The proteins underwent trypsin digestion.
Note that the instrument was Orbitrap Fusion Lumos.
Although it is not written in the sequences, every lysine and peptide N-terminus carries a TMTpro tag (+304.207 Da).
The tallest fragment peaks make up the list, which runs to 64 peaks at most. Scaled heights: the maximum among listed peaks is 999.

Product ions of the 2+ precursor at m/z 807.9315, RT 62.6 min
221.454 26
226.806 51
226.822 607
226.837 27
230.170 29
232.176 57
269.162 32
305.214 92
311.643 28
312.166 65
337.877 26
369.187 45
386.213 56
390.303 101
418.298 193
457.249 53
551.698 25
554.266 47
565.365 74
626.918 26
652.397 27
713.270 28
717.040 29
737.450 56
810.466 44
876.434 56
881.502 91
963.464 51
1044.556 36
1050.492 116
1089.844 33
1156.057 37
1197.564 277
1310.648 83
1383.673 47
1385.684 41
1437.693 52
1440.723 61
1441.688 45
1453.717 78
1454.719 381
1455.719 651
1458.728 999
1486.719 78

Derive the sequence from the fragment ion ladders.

The 2+ precursor ion, m/z 807.9315, has neutral mass 1613.848 Da.

Series: y; read from: C-terminus; start: water plus a proton (19.018):
y? 386.213: +367.195 = a stretch of undetermined residues
y? 457.249: +71.036 = A
y? 876.434: +419.185 = a stretch of undetermined residues
y? 963.464: +87.030 = S
y? 1050.492: +87.028 = S
y? 1197.564: +147.072 = F
Gap between the last y ion and the whole peptide (MH+): 417.29 = L/I with the terminal +304.21

b ladder (N-terminus first), start = proton (1.007):
b1 418.298: +417.291 = L/I with the terminal +304.21
b2 565.365: +147.067 = F
b3 652.397: +87.032 = S
b5 810.466: +158.069 = possibly A + S, or G + T (order not shown)
b6 881.502: +71.036 = A
b7 1044.556: +163.054 = Y

The complement of y 876.434 lies 71.04 from b 810.466: A
The complement of y 457.249 lies 114.06 from b 1044.556: N

From these steps alone: LFSSAAYNA[367.195 Da]. I and L are not distinguished.

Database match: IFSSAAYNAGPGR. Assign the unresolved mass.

Gap 367.195 -> GPGR (367.197)
The whole peptide comes to 1613.849 Da, against 1613.848 measured.

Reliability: near certain
Fragment assignments: {"whole tag": 305.214, "y3-NH3": 312.166, "y4-NH3": 369.187, "y4": 386.213, "a1": 390.303, "b1": 418.298, "y5": 457.249, "y6-NH3": 554.266, "b2": 565.365, "b3": 652.397, "b5": 810.466, "y9": 876.434, "b6": 881.502, "y10": 963.464, "b7": 1044.556, "y11": 1050.492, "y12": 1197.564}